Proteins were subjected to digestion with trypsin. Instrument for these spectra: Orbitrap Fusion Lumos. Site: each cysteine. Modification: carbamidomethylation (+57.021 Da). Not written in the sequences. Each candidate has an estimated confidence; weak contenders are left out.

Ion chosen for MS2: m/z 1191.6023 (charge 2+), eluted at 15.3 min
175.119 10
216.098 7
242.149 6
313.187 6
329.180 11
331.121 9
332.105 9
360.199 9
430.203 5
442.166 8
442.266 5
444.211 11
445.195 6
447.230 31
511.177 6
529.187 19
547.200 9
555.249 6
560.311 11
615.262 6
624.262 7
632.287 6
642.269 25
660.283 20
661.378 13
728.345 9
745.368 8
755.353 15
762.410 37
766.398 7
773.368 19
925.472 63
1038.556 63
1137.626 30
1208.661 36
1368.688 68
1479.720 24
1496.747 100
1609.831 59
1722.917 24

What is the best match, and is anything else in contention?
LSEDSGALIQCAVLYTTISGQR
Chance of being right: 0.99

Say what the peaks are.
y13 at 1496.747, y12 at 1368.688, y9 at 1038.556, y8 at 925.472, y14 at 1609.831, y7 at 762.410, y11 at 1208.661, y4 at 447.230, y10 at 1137.626, b7-H2O at 642.269, y15 at 1722.917, y13-NH3 at 1479.720, b7 at 660.283, b8 at 773.368, b8-H2O at 755.353, internal SGAL at 329.180, y5 at 560.311, y1 at 175.119, y3 at 360.199, a8 at 745.368, internal SGA at 216.098, a7 at 632.287, internal IQ at 242.149, b4 at 445.195, y4-NH3 at 430.203

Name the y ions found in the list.
y1, y3, y4, y5, y7, y8, y9, y10, y11, y12, y13, y14 and y15.

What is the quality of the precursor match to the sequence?
Calculation gives m/z 1191.6021, hence an error of +0.2 ppm.